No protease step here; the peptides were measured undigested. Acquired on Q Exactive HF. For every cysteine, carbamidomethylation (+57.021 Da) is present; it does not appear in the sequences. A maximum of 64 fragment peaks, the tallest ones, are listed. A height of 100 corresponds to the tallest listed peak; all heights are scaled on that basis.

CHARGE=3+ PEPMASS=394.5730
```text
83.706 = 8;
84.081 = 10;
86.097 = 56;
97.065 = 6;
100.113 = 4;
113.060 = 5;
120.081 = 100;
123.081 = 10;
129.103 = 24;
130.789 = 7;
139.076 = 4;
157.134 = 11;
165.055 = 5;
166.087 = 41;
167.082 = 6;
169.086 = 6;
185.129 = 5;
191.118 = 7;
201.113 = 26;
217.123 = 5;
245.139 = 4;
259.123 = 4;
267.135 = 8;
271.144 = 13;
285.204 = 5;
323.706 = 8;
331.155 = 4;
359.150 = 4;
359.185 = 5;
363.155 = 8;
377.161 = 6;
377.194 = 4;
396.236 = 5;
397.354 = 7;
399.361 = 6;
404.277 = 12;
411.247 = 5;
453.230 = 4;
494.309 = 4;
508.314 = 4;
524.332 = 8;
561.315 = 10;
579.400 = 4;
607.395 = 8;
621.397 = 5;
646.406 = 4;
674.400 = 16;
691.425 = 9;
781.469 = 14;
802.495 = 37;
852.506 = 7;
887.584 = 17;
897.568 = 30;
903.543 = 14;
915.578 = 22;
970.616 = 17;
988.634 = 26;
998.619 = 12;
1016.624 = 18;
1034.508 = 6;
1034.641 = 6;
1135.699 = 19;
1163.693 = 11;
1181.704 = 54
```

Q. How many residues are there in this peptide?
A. Residues: 9.

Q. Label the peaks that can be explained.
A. 166.09 [y1], 267.14 [y2], 508.31 [y4], 621.40 [y5], 285.20 [b2], 561.32 [b4], 674.40 [b5], 802.50 [b6], 915.58 [b7], 1016.62 [b8], 897.57 [b7-H2O], 998.62 [b8-H2O], 404.28 [a3], 646.41 [a5], 887.58 [a7], 988.63 [a8], 1181.70 [precursor], 84.08 [immonium K-NH3], 86.10 [immonium L/I], 120.08 [immonium F]

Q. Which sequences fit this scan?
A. RKFEIKITF (confidence 99%)